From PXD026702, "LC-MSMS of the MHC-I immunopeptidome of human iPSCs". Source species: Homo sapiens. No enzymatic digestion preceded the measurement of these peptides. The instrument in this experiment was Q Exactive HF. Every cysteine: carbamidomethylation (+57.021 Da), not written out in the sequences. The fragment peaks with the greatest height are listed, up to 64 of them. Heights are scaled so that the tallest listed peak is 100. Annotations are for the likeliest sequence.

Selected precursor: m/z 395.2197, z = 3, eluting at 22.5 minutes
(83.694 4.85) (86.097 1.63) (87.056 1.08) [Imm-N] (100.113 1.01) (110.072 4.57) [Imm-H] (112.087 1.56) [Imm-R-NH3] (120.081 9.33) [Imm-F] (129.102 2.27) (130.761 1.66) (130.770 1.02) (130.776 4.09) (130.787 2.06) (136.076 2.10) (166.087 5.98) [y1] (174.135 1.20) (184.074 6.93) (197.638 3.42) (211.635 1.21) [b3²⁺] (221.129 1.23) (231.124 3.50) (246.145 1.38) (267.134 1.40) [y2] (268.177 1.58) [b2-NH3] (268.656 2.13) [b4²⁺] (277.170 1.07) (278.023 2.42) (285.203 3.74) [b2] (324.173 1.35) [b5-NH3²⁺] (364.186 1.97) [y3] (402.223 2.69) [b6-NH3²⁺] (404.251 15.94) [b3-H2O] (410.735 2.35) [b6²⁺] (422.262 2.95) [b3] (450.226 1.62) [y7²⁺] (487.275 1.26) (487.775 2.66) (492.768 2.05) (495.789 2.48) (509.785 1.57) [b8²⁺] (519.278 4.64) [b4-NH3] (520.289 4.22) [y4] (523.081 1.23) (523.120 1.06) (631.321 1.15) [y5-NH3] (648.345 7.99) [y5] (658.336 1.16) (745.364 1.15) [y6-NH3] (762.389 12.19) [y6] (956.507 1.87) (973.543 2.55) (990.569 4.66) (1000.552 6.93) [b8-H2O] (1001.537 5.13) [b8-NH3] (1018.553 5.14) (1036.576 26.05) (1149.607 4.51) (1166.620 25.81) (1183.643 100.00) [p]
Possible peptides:
1. RKHNQRPTF (0.99)
Chemical formula: C51H82N20O13
Calculated mass: 1182.6370 Da
Share of listed intensity explained: 62%
Cleavages seen: 7 of 8
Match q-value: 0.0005
Species: Homo sapiens
Observed mass: 1182.637 Da